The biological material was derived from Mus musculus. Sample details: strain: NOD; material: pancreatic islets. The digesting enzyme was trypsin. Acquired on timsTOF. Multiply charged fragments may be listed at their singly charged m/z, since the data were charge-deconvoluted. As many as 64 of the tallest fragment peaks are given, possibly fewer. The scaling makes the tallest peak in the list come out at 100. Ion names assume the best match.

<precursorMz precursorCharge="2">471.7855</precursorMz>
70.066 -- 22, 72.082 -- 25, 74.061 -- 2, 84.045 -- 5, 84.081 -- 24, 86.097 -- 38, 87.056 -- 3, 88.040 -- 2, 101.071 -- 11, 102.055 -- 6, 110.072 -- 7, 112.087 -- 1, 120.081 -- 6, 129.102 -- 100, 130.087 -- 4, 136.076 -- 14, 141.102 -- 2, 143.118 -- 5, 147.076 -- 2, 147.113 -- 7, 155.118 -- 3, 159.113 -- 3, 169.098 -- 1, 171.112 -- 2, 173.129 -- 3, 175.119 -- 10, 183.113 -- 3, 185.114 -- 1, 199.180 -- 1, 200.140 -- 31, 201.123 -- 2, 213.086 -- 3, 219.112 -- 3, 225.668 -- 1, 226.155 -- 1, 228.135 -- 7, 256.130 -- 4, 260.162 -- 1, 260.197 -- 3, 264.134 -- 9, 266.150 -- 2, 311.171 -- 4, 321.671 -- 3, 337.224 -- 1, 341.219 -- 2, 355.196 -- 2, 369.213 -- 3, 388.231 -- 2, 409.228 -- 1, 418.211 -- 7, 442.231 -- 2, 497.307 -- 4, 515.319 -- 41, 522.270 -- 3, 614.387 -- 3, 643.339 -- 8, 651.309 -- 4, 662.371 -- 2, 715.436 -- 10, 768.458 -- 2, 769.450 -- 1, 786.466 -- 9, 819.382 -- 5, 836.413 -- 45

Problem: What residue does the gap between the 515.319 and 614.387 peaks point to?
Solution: The step is 99.068; valine (V) has residue mass 99.068 and matches it.

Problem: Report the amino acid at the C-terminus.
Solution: Residue: lysine (K).

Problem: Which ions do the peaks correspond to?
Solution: imm P at 70.066, imm V at 72.082, imm T at 74.061, imm K-NH3 at 84.081, imm L/I at 86.097, a1 at 129.102, y1-NH3 at 130.087, y1 at 147.113, a2 at 200.140, y4-NH3^2+ at 201.123, b2 at 228.135, internal PGT at 256.130, y2 at 260.197, b3-H2O at 311.171, internal TVPG at 355.196, internal ATVP at 369.213, y5-H2O at 497.307, y5 at 515.319, y6 at 614.387, y7 at 715.436, y8-H2O at 768.458, y8-NH3 at 769.450, y8 at 786.466

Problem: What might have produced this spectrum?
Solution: (cam)-VATVPGTLK
Conf.: probable, 90%

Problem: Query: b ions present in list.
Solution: b2.